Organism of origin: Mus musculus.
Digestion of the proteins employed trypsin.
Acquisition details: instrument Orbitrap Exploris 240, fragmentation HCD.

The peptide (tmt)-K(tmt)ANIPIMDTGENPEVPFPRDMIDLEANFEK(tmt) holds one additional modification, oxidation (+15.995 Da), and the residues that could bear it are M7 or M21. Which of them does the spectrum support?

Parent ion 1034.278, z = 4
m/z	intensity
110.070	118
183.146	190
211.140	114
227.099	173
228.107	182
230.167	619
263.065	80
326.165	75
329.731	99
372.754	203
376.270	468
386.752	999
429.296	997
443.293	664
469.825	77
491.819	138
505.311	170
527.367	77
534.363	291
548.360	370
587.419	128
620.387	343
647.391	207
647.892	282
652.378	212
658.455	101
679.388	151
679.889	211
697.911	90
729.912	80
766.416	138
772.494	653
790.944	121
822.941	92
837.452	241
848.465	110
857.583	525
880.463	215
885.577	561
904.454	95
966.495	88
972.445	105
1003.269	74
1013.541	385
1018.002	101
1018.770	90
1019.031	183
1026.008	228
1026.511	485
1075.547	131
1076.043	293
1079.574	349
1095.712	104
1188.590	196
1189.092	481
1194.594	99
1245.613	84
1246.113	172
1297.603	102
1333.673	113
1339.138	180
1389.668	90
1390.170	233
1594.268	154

The peptide is (tmt)-K(tmt)ANIPIM(ox)DTGENPEVPFPRDMIDLEANFEK(tmt), with the modification on M7. Evidence: b8^2+ at 679.388, y15^2+ at 1026.008 and y18^2+ at 1188.590. Fits M7. Does not fit M21.

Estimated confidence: confident
Ions assigned: 183.146 -> IP-CO internal, 211.140 -> IP internal, 227.099 -> PE internal, 230.167 -> tag ion, 263.065 -> M(ox)D internal, 326.165 -> PEV internal, 329.731 -> b2^2+, 376.270 -> y1, 386.752 -> b3^2+, 443.293 -> b4^2+, 491.819 -> b5^2+, 505.311 -> y2, 548.360 -> b6^2+, 587.419 -> b1, 652.378 -> y3, 658.455 -> b2, 679.388 -> b8^2+, 679.889 -> b8^2+ isotope, 729.912 -> b9^2+, 766.416 -> y4, 772.494 -> b3, 822.941 -> b11^2+, 837.452 -> y5, 857.583 -> a4, 885.577 -> b4, 966.495 -> y6, 1026.008 -> y15^2+, 1026.511 -> y15^2+ isotope, 1075.547 -> y16^2+, 1076.043 -> y16^2+ isotope, 1079.574 -> y7, 1095.712 -> b6, 1188.590 -> y18^2+, 1189.092 -> y18^2+ isotope, 1194.594 -> y8, 1245.613 -> y19^2+, 1246.113 -> y19^2+ isotope